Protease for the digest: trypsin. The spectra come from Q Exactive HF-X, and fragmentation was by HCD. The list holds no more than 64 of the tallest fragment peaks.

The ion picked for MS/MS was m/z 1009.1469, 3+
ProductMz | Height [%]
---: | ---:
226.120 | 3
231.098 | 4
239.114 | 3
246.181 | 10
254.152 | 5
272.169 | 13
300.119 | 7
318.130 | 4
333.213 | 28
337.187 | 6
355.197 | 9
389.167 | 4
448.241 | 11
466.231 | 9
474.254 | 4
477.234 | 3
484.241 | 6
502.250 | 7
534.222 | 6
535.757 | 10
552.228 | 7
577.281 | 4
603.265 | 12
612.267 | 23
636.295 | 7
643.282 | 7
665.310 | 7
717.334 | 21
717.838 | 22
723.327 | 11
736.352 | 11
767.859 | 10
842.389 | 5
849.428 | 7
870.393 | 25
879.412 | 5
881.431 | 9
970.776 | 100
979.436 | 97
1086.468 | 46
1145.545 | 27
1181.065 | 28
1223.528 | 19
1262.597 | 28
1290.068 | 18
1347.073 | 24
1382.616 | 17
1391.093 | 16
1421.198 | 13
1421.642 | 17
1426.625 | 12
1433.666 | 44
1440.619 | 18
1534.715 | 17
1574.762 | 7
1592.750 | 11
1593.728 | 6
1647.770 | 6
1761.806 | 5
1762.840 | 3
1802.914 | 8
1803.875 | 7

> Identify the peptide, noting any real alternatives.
{"LASTEYAIYDHNITPLHTDFSGSSTER": 0.99}

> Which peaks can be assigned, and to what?
231.10 [internal TE], 239.11 [internal HT], 254.15 [b3-H2O], 300.12 [internal STE-H2O], 318.13 [internal STE], 355.20 [b4-H2O], 389.17 [internal ASTE], 474.25 [a5], 477.23 [internal EYAI], 484.24 [b5-H2O], 502.25 [b5], 603.27 [y11-H2O²⁺], 612.27 [y11²⁺], 636.30 [y6], 665.31 [b6], 717.33 [y13²⁺], 717.84 [y13²⁺ 13C], 723.33 [y7], 736.35 [b7], 767.86 [y14²⁺], 849.43 [b8], 870.39 [y8], 881.43 [y16²⁺], 1086.47 [y10], 1145.55 [y20²⁺], 1181.07 [y21²⁺], 1223.53 [y11], 1262.60 [y22²⁺], 1433.67 [y13], 1534.72 [y14], 1574.76 [b14-H2O], 1592.75 [b14], 1802.91 [b16]

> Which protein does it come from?
Integrator complex subunit 14 (Ints14, Q8R3P6), residues 488 to 514.

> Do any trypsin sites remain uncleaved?
No site was missed.

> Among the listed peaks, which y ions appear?
y6, y7, y8, y10, y11, y13, y14, y16, y20, y21 and y22.